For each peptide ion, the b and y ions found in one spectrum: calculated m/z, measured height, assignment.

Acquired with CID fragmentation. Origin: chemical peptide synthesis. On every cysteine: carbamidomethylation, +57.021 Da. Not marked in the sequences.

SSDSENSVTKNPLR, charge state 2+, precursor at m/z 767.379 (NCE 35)
  288.2030	200 [y2]
  290.0983	200 [b3]
  377.1303	200 [b4]
  385.2558	4500 [y3]
  414.2585	300 [y7++]
  499.2987	6299 [y4]
  506.1729	600 [b5]
  514.7960	1600 [y9++]
  575.2546	400 [b11++]
  579.3173	600 [y10++]
  620.2158	500 [b6]
  622.8333	10000 [y11++]
  623.7809	1200 [b12++]
  627.3937	2600 [y5]
  680.3230	2700 [b13++]
  707.2479	600 [b7]
  723.8628	1000 [y13++]
  728.4413	8501 [y6]
  806.3163	700 [b8]
  827.5098	2700 [y7]
  907.3640	400 [b9]
  914.5418	3201 [y8]
  1028.5847	3301 [y9]
  1035.4589	500 [b10]
  1149.5018	1899 [b11]
  1157.6273	600 [y10]
  1244.6593	300 [y11]
  1246.5546	100 [b12]
  1359.6863	1000 [y12]

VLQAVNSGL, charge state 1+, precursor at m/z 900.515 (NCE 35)
  341.2183	1700 [b3]
  390.1983	400 [y4]
  412.2554	3899 [b4]
  489.2667	1200 [y5]
  511.3239	10000 [b5]
  560.3038	2100 [y6]
  625.3668	4900 [b6]
  688.3624	2900 [y7]
  712.3988	8999 [b7]
  769.4203	4500 [b8]
  801.4465	200 [y8]

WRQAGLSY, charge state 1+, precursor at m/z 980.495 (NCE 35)
  343.1877	6099 [b2]
  439.2187	500 [y4]
  471.2463	2200 [b3]
  510.2558	300 [y5]
  542.2834	1300 [b4]
  599.3049	1500 [b5]
  638.3144	1400 [y6]
  712.3889	5000 [b6]
  794.4155	1600 [y7]
  799.4210	10000 [b7]

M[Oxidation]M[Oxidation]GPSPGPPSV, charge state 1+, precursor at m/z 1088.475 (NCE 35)
  399.2238	3101 [y4]
  456.2453	200 [y5]
  536.1843	500 [b5]
  553.2980	10000 [y6]
  633.2371	100 [b6]
  640.3301	300 [y7]
  690.2585	1300 [b7]
  737.3828	1700 [y8]
  787.3113	400 [b8]
  794.4043	3999 [y9]
  884.3641	100 [b9]
  941.4397	100 [y10]
  971.3961	900 [b10]

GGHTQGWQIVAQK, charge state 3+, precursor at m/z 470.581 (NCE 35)
  147.1128	200 [y1]
  223.1421	200 [y4++]
  252.1091	100 [b3]
  275.1714	400 [y2]
  279.6841	1000 [y5++]
  343.7134	1300 [y6++]
  346.2085	3101 [y3]
  353.1568	200 [b4]
  362.6617	6299 [b7++]
  426.6910	7100 [b8++]
  436.7531	500 [y7++]
  445.2769	6499 [y4]
  481.2154	500 [b5]
  483.2330	3000 [b9++]
  529.2931	100 [y9++]
  532.7672	3201 [b10++]
  538.2368	600 [b6]
  558.3610	10000 [y5]
  568.2858	1000 [b11++]
  579.8170	200 [y10++]
  632.3151	1100 [b12++]
  686.4196	4900 [y6]
  724.3162	1300 [b7]
  852.3748	1400 [b8]
  965.4588	300 [b9]

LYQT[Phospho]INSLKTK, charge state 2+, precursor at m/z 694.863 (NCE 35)
  248.1605	3201 [y2]
  277.1547	2300 [b2]
  288.6894	500 [y5++]
  345.7109	400 [y6++]
  376.2554	4199 [y3]
  402.2529	800 [y7++]
  405.2133	2300 [b3]
  489.3395	4199 [y4]
  492.7599	600 [y8++]
  556.7892	2900 [y9++]
  571.2863	2000 [b9++]
  576.3715	4399 [y5]
  586.2272	1400 [b4]
  621.8101	1200 [b10++]
  638.3209	7202 [y10++]
  690.4145	300 [y6]
  699.3113	300 [b5]
  803.4985	10000 [y7]
  813.3542	600 [b6]
  900.3863	300 [b7]
  984.5125	3401 [y8]
  1013.4703	300 [b8]
  1112.5712	900 [y9]
  1141.5653	1500 [b9]
  1242.6130	1400 [b10]

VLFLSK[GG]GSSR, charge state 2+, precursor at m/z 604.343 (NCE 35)
  175.1190	200 [y1]
  213.1598	1100 [b2]
  262.1510	800 [y2]
  349.1830	700 [y3]
  360.2282	2700 [b3]
  368.1908	700 [y6++]
  401.7447	200 [b6++]
  406.2045	3601 [y4]
  424.7329	1200 [y7++]
  430.2554	200 [b7++]
  473.3122	900 [b4]
  473.7715	400 [b8++]
  498.2671	10000 [y8++]
  517.2875	300 [b9++]
  554.8091	1200 [y9++]
  560.3442	900 [b5]
  648.3423	1801 [y5]
  735.3744	6499 [y6]
  802.4822	1801 [b6]
  848.4584	3501 [y7]
  859.5036	400 [b7]
  946.5356	800 [b8]
  995.5269	3000 [y8]
  1033.5676	300 [b9]